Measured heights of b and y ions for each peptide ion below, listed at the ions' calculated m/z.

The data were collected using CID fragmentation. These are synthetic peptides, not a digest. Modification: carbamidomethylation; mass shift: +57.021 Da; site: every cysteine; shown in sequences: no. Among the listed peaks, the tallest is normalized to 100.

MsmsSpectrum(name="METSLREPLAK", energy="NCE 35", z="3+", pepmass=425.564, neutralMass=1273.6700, peak_list=[(572.322, 100.0, "y10(2+)"), (507.801, 90.7, "y9(2+)"), (413.761, 9.8, "y7(2+)"), (261.090, 9.0, "b2"), (457.277, 3.5, "y8(2+)"), (564.790, 1.0, "b10(2+)"), (362.138, 0.7, "b3"), (428.287, 0.6, "y4"), (218.150, 0.4, "y2"), (359.681, 0.4, "b6(2+)"), (357.219, 0.4, "y6(2+)"), (147.113, 0.4, "y1"), (557.329, 0.4, "y5"), (529.271, 0.3, "b9(2+)"), (331.234, 0.1, "y3"), (847.398, 0.1, "b7"), (718.355, 0.1, "b6"), (472.729, 0.1, "b8(2+)"), (1057.535, 0.1, "b9"), (449.170, 0.1, "b4"), (713.430, 0.1, "y6"), (826.515, 0.1, "y7"), (913.547, 0.1, "y8"), (279.168, 0.1, "y5(2+)"), (166.121, 0.1, "y3(2+)")])

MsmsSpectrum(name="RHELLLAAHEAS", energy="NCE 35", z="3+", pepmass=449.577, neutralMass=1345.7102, peak_list=[(621.341, 100.0, "b11(2+)"), (585.263, 66.0, "y6"), (325.193, 54.5, "b5(2+)"), (649.378, 49.6, "b5"), (381.735, 42.8, "b6(2+)"), (698.347, 34.9, "y7"), (349.677, 32.6, "y7(2+)"), (536.294, 31.8, "b4"), (417.253, 23.5, "b7(2+)"), (514.226, 19.7, "y5"), (268.651, 19.2, "b4(2+)"), (406.219, 16.7, "y8(2+)"), (521.301, 8.0, "b9(2+)"), (811.431, 6.4, "y8"), (423.210, 6.4, "b3"), (443.188, 6.2, "y4"), (293.135, 4.9, "y6(2+)"), (762.462, 4.4, "b6"), (294.167, 3.3, "b2"), (212.109, 2.4, "b3(2+)"), (306.130, 1.5, "y3"), (904.536, 1.4, "b8"), (527.282, 1.0, "y10(2+)"), (147.587, 0.9, "b2(2+)"), (177.087, 0.8, "y2"), (462.761, 0.7, "y9(2+)"), (595.812, 0.5, "y11(2+)"), (833.499, 0.5, "b7"), (924.515, 0.5, "y9"), (1041.595, 0.1, "b9")])

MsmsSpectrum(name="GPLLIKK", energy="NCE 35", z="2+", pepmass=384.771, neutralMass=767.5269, peak_list=[(501.376, 100.0, "y4"), (614.460, 70.1, "y5"), (494.334, 42.4, "b5"), (356.260, 41.5, "y6(2+)"), (268.166, 40.2, "b3"), (155.081, 38.0, "b2"), (147.113, 26.0, "y1"), (275.208, 17.6, "y2"), (307.734, 13.5, "y5(2+)"), (388.292, 12.1, "y3"), (622.429, 12.0, "b6"), (311.718, 1.3, "b6(2+)"), (251.192, 0.8, "y4(2+)"), (711.513, 0.4, "y6"), (381.250, 0.2, "b4")])

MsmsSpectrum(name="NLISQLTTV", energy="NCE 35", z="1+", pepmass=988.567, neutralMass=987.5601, peak_list=[(871.488, 100.0, "b8"), (669.393, 39.2, "b6"), (770.441, 33.0, "b7"), (648.356, 12.5, "y6"), (556.309, 6.4, "b5"), (761.440, 4.7, "y7"), (341.218, 4.3, "b3"), (561.324, 3.3, "y5"), (428.250, 2.3, "b4"), (874.524, 1.4, "y8"), (433.266, 1.0, "y4"), (320.182, 0.4, "y3")])

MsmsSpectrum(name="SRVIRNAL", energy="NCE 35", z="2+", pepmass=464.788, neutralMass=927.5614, peak_list=[(456.293, 100.0, "b4"), (399.241, 48.6, "b7(2+)"), (685.436, 33.1, "y6"), (363.722, 32.5, "b6(2+)"), (306.701, 15.4, "b5(2+)"), (586.367, 12.3, "y5"), (473.283, 9.0, "y4"), (421.272, 7.2, "y7(2+)"), (244.140, 6.3, "b2"), (203.139, 5.4, "y2"), (343.209, 4.1, "b3"), (343.221, 4.1, "y6(2+)"), (317.182, 2.8, "y3"), (612.394, 2.6, "b5"), (726.437, 2.5, "b6"), (797.474, 2.4, "b7"), (132.102, 0.8, "y1"), (237.145, 0.6, "y4(2+)"), (841.537, 0.2, "y7")])

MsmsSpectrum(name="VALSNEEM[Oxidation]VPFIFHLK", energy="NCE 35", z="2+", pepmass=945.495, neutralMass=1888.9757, peak_list=[(901.529, 100.0, "y7"), (860.442, 22.3, "y14(2+)"), (544.324, 22.2, "y4"), (803.900, 19.5, "y13(2+)"), (989.461, 18.3, "b9"), (1276.676, 17.4, "y10"), (1000.598, 16.7, "y8"), (1147.633, 15.2, "y9"), (1346.666, 10.7, "b12"), (1405.718, 8.2, "y11"), (657.408, 8.0, "y5"), (872.442, 7.8, "b15(2+)"), (890.392, 7.4, "b8"), (895.961, 7.1, "y15(2+)"), (397.256, 6.3, "y3"), (1630.793, 6.2, "b14"), (760.384, 6.1, "y12(2+)"), (1493.734, 6.0, "b13"), (1519.761, 4.4, "y12"), (1606.793, 4.2, "y13"), (1233.582, 3.6, "b11"), (614.314, 2.7, "b6"), (815.900, 2.6, "b14(2+)"), (1743.877, 2.2, "b15"), (743.357, 1.6, "b7"), (703.363, 1.1, "y11(2+)"), (1719.877, 0.9, "y14"), (1086.514, 0.8, "b10"), (371.229, 0.5, "b4"), (485.272, 0.4, "b5"), (638.842, 0.3, "y10(2+)"), (574.320, 0.3, "y9(2+)"), (284.197, 0.2, "b3")])

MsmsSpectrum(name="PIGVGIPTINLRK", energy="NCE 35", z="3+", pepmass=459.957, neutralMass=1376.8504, peak_list=[(584.364, 100.0, "y11(2+)"), (421.266, 19.9, "y7(2+)"), (841.525, 11.2, "y7"), (506.319, 9.9, "y9(2+)"), (640.906, 7.9, "y12(2+)"), (211.144, 6.6, "b2"), (537.340, 4.9, "b6"), (530.341, 3.8, "y4"), (555.853, 3.3, "y10(2+)"), (367.234, 2.3, "b4"), (643.425, 2.2, "y5"), (424.255, 2.1, "b5"), (616.380, 1.5, "b12(2+)"), (268.166, 1.5, "b3"), (735.440, 1.5, "b8"), (416.298, 1.2, "y3"), (744.473, 1.2, "y6"), (477.808, 1.1, "y8(2+)"), (322.216, 0.7, "y5(2+)"), (303.214, 0.4, "y2"), (265.674, 0.4, "y4(2+)"), (147.113, 0.3, "y1"), (1011.631, 0.2, "y9"), (372.740, 0.2, "y6(2+)"), (634.392, 0.1, "b7"), (848.524, 0.1, "b9"), (962.567, 0.1, "b10"), (1110.699, 0.1, "y10")])

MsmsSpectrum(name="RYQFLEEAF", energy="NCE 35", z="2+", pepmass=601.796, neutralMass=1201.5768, peak_list=[(519.256, 100.0, "b8(2+)"), (483.738, 27.5, "b7(2+)"), (1037.505, 24.2, "b8"), (966.468, 17.7, "b7"), (708.383, 15.3, "b5"), (837.425, 13.4, "b6"), (495.209, 8.3, "y4"), (237.123, 5.7, "y2"), (366.166, 4.7, "y3"), (448.230, 4.0, "b3"), (419.216, 2.5, "b6(2+)"), (755.361, 2.3, "y6"), (595.299, 2.2, "b4"), (320.172, 0.7, "b2"), (883.420, 0.5, "y7"), (354.695, 0.4, "b5(2+)"), (608.293, 0.3, "y5"), (298.153, 0.1, "b4(2+)")])

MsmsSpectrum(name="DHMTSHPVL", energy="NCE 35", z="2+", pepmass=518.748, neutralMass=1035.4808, peak_list=[(453.200, 100.0, "b8(2+)"), (784.402, 28.8, "y7"), (709.272, 27.1, "b6"), (253.093, 25.2, "b2"), (328.223, 24.1, "y3"), (461.234, 22.2, "y8(2+)"), (653.362, 15.7, "y6"), (384.134, 13.1, "b3"), (403.666, 9.0, "b7(2+)"), (485.181, 3.7, "b4"), (905.393, 3.6, "b8"), (552.314, 2.9, "y5"), (465.282, 2.5, "y4"), (355.140, 2.5, "b6(2+)"), (243.094, 2.4, "b4(2+)"), (572.213, 2.2, "b5"), (231.170, 1.4, "y2"), (392.705, 0.9, "y7(2+)"), (327.184, 0.5, "y6(2+)"), (806.325, 0.4, "b7"), (233.145, 0.2, "y4(2+)")])

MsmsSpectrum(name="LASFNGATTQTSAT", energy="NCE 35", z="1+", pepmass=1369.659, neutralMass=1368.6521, peak_list=[(1250.601, 100.0, "b13"), (1185.538, 48.1, "y12"), (991.484, 45.3, "b10"), (1092.532, 41.6, "b11"), (1179.564, 37.6, "b12"), (951.438, 15.9, "y10"), (1098.506, 13.9, "y11"), (863.426, 13.1, "b9"), (837.395, 12.3, "y9"), (709.336, 11.9, "y7"), (762.378, 8.9, "b8"), (661.330, 8.8, "b7"), (590.293, 6.6, "b6"), (608.289, 5.8, "y6"), (780.373, 5.3, "y8"), (507.241, 3.8, "y5"), (1256.575, 1.7, "y13"), (533.272, 1.7, "b5"), (419.229, 0.3, "b4")])

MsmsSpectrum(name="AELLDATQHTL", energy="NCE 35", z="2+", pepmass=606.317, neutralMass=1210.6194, peak_list=[(785.379, 100.0, "y7"), (540.770, 57.4, "b10(2+)"), (506.277, 52.0, "y9(2+)"), (314.171, 47.8, "b3"), (898.463, 44.5, "y8"), (427.255, 32.8, "b4"), (599.315, 31.6, "y5"), (670.352, 30.2, "y6"), (1011.547, 24.7, "y9"), (201.087, 23.6, "b2"), (542.282, 21.6, "b5"), (498.267, 16.4, "y4"), (370.208, 16.2, "y3"), (979.484, 15.0, "b9"), (714.367, 11.3, "b7"), (842.425, 9.1, "b8"), (490.246, 8.0, "b9(2+)"), (233.150, 6.2, "y2"), (613.319, 5.8, "b6"), (570.798, 5.3, "y10(2+)"), (1080.532, 2.2, "b10"), (449.735, 2.0, "y8(2+)"), (300.161, 1.0, "y5(2+)"), (393.193, 0.5, "y7(2+)"), (1140.589, 0.2, "y10")])

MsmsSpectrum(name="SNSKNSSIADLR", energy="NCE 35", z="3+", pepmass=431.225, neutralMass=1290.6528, peak_list=[(474.267, 100.0, "y4"), (545.796, 51.1, "y10(2+)"), (403.230, 47.6, "y3"), (288.203, 44.6, "y2"), (409.704, 39.5, "b8(2+)"), (502.736, 35.0, "b10(2+)"), (587.351, 21.0, "y5"), (294.179, 19.4, "y5(2+)"), (202.082, 14.7, "b2"), (202.119, 14.7, "y3(2+)"), (705.316, 12.6, "b7"), (353.162, 9.6, "b7(2+)"), (289.114, 9.0, "b3"), (175.119, 7.8, "y1"), (618.284, 7.7, "b6"), (237.637, 7.7, "y4(2+)"), (559.278, 6.3, "b11(2+)"), (337.695, 4.6, "y6(2+)"), (445.222, 4.6, "b9(2+)"), (531.252, 4.5, "b5"), (417.209, 4.1, "b4"), (381.211, 3.2, "y7(2+)"), (309.646, 2.7, "b6(2+)"), (209.108, 2.6, "b4(2+)"), (674.383, 2.3, "y6"), (818.400, 1.5, "b8"), (266.130, 0.6, "b5(2+)"), (761.415, 0.5, "y7"), (1004.464, 0.4, "b10"), (875.458, 0.2, "y8")])